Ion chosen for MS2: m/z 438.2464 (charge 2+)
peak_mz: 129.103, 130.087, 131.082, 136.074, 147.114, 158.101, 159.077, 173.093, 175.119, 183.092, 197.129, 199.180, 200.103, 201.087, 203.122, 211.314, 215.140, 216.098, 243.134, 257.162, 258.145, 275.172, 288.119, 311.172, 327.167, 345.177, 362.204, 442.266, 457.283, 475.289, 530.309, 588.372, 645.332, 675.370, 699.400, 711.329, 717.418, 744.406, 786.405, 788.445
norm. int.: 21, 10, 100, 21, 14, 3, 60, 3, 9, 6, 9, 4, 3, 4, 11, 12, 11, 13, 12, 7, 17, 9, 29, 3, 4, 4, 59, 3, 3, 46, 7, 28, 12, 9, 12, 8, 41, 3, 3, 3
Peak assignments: y1-H2O 129.10; y1-NH3 130.09; a2 131.08; y1 147.11; b2 159.08; internal AE-CO 173.09; internal AE 201.09; internal EI-CO 215.14; internal SQ 216.10; internal EI 243.13; y2-H2O 257.16; y2-NH3 258.15; y2 275.17; b3 288.12; y3-NH3 345.18; y3 362.20; internal IISQ 442.27; y4 475.29; y5 588.37; y6-H2O 699.40; y6 717.42; y7 788.45
Top hit: SAEIISQK
Est. probability: 99%
Chemical formula: C37H66N10O14; Monoisotopic mass: 874.4760 Da; Error: +2.6 ppm; Bond coverage: 7 of 7; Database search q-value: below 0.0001; Protein: Cytosol aminopeptidase family protein (BruAb1_2154, Q57A85); Species: Brucella abortus; Neutral mass: 874.478 Da; Order not shown by the fragments: none

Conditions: Species of origin: Brucella abortus. Conditions of this sample: strain: 104-M; material: cells. The digestion used trypsin. The instrument used was Q Exactive.